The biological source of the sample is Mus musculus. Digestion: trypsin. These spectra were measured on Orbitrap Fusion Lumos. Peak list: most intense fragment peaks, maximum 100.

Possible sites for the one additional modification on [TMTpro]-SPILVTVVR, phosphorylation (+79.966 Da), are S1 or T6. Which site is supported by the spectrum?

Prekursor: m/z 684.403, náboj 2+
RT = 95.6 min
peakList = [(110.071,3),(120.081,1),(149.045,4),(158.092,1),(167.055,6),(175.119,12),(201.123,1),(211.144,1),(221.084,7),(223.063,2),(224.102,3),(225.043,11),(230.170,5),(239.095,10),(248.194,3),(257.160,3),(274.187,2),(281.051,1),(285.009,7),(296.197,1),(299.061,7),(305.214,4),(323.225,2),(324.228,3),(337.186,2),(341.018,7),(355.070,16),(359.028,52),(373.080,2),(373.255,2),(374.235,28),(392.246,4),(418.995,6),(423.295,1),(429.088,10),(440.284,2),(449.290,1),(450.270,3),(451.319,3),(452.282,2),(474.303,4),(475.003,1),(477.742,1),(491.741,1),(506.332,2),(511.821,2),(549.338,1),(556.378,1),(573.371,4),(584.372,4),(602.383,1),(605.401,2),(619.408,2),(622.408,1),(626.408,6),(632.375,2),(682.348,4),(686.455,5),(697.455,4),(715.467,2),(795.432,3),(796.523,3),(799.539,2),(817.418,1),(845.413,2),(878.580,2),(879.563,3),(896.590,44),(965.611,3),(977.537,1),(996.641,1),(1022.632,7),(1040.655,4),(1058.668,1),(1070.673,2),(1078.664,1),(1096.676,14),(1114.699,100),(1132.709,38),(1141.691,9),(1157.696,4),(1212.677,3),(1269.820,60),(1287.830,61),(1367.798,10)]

The assignment to S1 agrees with y5 at 573.371, y6 at 686.455 and y8 at 896.590, while the assignment to T6 does not. S1 is the site: [TMTpro]-S[Phospho]PILVTVVR.

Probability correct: 0.99
Ion assignments:
| m/z | ion |
|---|---|
| 896.590 | y8 |
| 175.119 | y1 |
| 1367.798 | precursor |
| 686.455 | y6 |
| 573.371 | y5 |
| 305.214 | tag ion |
| 697.455 | b4-H3PO4 |
| 584.372 | b3-H3PO4 |
| 682.348 | b3 |
| 474.303 | y4 |
| 257.160 | y2-NH3 |
| 879.563 | y8-NH3 |
| 796.523 | b5-H3PO4 |
| 795.432 | b4 |
| 799.539 | y7 |
| 274.187 | y2 |
| 373.255 | y3 |
| 440.284 | y8-NH3++ |
| 878.580 | y8-H2O |
| 977.537 | b6-H2O |
| 158.092 | y1-NH3 |
| 996.641 | b7-H3PO4 |